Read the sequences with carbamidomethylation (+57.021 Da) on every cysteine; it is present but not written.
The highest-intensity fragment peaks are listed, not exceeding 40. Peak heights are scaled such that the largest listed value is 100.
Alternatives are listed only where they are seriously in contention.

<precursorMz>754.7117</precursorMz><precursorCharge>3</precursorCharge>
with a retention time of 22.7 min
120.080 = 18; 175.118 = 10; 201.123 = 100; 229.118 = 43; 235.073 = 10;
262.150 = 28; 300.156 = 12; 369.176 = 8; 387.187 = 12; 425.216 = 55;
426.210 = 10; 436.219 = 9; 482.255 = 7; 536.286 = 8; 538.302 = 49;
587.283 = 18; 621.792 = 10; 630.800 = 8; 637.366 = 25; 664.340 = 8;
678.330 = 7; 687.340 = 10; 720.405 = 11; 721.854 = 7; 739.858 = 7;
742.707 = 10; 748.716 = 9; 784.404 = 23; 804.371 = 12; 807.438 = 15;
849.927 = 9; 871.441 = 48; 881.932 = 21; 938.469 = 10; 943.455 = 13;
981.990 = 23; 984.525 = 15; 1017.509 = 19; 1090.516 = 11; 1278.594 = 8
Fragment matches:
immonium F 120.080
y1 175.118
a2 201.123
b2 229.118
y2 262.150
b3 300.156
b4-H2O 369.176
b4 387.187
y3 425.216
y7(2+) 436.219
b5-H2O 482.255
y9(2+) 536.286
y4 538.302
b11-H2O(2+) 587.283
b12-H2O(2+) 630.800
y5 637.366
b13-H2O(2+) 687.340
y6-CH4SO 720.405
b14(2+) 739.858
prec-H2O(3+) 748.716
y6 784.404
b15-H2O(2+) 804.371
y7-CH4SO 807.438
y15-CH4SO(2+) 849.927
y7 871.441
y15(2+) 881.932
y16(2+) 938.469
b9 943.455
y17(2+) 981.990
y8 984.525
y18(2+) 1017.509
b10 1090.516
b12 1278.594
Proposed peptides:
- DLASLGRDDFTSLSM[+15.9949]VLYSR (prob. 99%)
Cleavages seen: 15 of 19; Observed mass: 2261.113 Da

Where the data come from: Peptides were produced with trypsin as the protease. Fragment ions were generated by HCD.